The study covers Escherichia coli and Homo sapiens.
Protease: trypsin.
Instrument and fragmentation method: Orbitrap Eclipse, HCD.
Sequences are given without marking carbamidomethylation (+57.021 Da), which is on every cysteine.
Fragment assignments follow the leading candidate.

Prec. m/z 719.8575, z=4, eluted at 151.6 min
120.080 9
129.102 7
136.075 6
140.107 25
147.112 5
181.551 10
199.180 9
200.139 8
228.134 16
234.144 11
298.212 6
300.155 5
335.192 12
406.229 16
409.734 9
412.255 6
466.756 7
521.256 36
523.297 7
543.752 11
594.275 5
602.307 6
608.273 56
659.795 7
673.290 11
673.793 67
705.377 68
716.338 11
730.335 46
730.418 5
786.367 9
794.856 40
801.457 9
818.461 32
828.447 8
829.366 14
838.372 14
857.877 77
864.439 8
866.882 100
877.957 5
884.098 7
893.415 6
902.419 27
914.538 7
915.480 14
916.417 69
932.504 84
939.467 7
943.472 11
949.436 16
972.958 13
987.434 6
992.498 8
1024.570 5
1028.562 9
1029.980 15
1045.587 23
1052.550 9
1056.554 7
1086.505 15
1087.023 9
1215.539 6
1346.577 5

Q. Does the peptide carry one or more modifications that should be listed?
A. Reportable modification: yes; propionylation on K20.

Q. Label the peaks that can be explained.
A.
ion	m/z
y1 +K	147.11
y2 +S	234.14
y3 +T	335.19
y4 +A	406.23
y5 +D	521.26
y6 +K(prop)	705.38
y7 +L	818.46
y7++	409.73
y8 +N	932.50
y8++	466.76
y9 +I	1045.59
y9++	523.30
b6	673.29
b7 +L	786.37
b8 +Y	949.44
b9 +H	1086.51
b9++	543.75
b10 +E	1215.54
b10++	608.27
b11 +M	1346.58
b11++	673.79
b12++ +I	730.34
b13++ +E	794.86
b14++ +S	838.37
b15++ +G	866.88
b16++ +V	916.42
b17++ +I	972.96
b18++ +N	1029.98
y1-H2O	129.10
y8-NH3	915.48
y9-NH3	1028.56
b14-H2O++	829.37
b15-H2O++	857.88
internal-IN-CO	200.14
internal-IN	228.13
internal-LK(prop)	298.21
internal-K(prop)D	300.16
internal-NLK(prop)	412.26
Imm-Y	136.08

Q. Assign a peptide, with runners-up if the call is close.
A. TREGNDLYHEMIESGVINLK(prop)DATSK 90%